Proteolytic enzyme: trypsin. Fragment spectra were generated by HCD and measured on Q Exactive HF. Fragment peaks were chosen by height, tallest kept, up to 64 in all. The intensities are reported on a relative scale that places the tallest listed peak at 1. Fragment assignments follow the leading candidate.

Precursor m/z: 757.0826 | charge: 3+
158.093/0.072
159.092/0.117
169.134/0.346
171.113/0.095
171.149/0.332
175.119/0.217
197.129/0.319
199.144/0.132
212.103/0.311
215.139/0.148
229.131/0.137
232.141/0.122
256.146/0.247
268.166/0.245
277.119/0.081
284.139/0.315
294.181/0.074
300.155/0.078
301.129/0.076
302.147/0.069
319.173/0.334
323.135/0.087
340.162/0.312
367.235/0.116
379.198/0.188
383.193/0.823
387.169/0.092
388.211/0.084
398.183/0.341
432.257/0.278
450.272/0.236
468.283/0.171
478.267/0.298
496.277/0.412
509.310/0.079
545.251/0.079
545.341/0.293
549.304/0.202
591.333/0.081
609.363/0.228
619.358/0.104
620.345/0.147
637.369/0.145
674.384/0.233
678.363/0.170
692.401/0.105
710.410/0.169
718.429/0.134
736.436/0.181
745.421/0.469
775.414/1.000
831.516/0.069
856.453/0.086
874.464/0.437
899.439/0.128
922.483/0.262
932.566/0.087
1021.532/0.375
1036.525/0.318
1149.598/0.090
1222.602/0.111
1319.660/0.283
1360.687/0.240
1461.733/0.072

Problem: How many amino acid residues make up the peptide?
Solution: Peptide length = 21 residues.

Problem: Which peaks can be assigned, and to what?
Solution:
  158.093 y1-NH3
  159.092 immonium W
  175.119 y1
  268.166 internal PLG
  367.235 internal PLGV
  379.198 b4-NH3
  387.169 internal PSAM
  388.211 y7^2
  398.183 internal PWN
  478.267 b5-NH3
  509.310 internal PLGVAA
  545.251 internal PWNF
  549.304 b6-NH3
  591.333 y5
  619.358 b7-H2O
  620.345 b7-NH3
  637.369 b7
  678.363 y6
  718.429 b8-H2O
  736.436 b8
  775.414 y7
  831.516 b9-H2O
  922.483 y8
  932.566 b10-H2O
  1036.525 y9
  1222.602 y10
  1319.660 y11

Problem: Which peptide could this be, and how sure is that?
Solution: QPLGVAAVITPWNFPSAMITR
P(correct): 99%

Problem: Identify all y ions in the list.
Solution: y1, y5, y6, y7, y8, y9, y10 and y11.

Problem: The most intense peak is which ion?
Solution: m/z 775.414: y7, the last 7 residues (PSAMITR), charge 1+.

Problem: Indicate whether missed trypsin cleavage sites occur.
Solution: Count: 0.

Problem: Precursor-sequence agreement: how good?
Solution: Calculated m/z: 757.0769; error: +7.5 ppm.